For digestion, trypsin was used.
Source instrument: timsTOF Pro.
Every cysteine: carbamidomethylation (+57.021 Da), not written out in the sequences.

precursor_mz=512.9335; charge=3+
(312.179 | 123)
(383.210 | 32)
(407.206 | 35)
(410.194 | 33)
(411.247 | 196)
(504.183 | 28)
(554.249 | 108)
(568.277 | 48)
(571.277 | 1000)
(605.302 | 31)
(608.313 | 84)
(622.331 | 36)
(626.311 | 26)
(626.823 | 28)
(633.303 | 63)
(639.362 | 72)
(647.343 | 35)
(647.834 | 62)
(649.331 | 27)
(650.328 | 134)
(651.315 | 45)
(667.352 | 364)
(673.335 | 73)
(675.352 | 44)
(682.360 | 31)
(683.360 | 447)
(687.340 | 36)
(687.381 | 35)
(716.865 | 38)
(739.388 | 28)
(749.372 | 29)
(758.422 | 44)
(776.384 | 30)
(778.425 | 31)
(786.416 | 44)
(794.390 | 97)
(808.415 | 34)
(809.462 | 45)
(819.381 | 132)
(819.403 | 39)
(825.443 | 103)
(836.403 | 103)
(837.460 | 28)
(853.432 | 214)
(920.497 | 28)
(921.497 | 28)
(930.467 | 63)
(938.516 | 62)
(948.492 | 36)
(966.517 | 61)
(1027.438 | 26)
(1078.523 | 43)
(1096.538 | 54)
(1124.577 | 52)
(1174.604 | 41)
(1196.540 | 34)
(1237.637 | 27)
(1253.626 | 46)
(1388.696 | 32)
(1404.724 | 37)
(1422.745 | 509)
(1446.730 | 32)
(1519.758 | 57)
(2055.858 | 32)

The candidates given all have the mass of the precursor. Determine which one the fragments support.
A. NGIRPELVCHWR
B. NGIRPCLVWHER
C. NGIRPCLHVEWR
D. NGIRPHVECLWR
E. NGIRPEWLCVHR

Final answer: E, NGIRPEWLCVHR.

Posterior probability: 99%
Fragment ions: 312.179 (y2), 411.247 (y3), 571.277 (y4), 1096.538 (y8), 626.823 (y9²⁺), 683.360 (y10²⁺), 1422.745 (y11), 667.352 (b6), 853.432 (b7), 966.517 (b8), 554.249 (y4-NH3), 1078.523 (y8-H2O), 1404.724 (y11-H2O), 650.328 (b6-NH3), 836.403 (b7-NH3), 639.362 (a6), 825.443 (a7), 938.516 (a8)